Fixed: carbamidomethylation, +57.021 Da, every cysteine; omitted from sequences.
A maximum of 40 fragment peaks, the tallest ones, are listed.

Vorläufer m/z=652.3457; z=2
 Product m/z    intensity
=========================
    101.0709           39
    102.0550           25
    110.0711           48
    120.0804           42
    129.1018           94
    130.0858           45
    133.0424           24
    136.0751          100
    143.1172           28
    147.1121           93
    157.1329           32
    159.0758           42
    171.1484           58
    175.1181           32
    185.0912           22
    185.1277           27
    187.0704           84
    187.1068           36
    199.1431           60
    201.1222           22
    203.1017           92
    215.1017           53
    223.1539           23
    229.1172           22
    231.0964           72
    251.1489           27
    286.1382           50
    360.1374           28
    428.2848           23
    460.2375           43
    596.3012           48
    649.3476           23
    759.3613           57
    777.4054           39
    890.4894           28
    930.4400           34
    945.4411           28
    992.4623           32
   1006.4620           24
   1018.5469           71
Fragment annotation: 147.1121 y1; 649.3476 y6; 777.4054 y7; 890.4894 y8; 1018.5469 y10; 187.0704 b2; 286.1382 b3; 129.1018 y1-H2O; 130.0858 y1-NH3; 159.0758 a2; 101.0709 imm. Q
Sequence: DAVGAIQNSTSIK
Certainty: 0.99
Other candidates: nothing close
Modifications: none
Elemental formula: C54H94N16O21
Precursor mass error: -0.8 ppm
Backbone bonds with an ion: 6 of 12
Source protein: Cullin-4A (CUL4A, A0A671THT0)
Residues: 43-55
Organism: Sparus aurata
Measured neutral mass: 1302.677 Da

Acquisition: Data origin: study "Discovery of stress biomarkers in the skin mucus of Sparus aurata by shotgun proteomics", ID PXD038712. This sample is of Sparus aurata origin. Gilthead seabream were exposed to mild and more intense levels of different stressors (overcrowding, repeated net-handling, hypoxia) in triplicate tanks, with four fish per tank sampled. Skin mucus proteomes were profiled by shotgun proteomics to find minimally invasive stress biomarkers and stress-related pathway changes. Sample details: material: skin mucus; treatment: hypoxia. The peptides come from proteins digested with trypsin. Acquisition instrument: Q Exactive.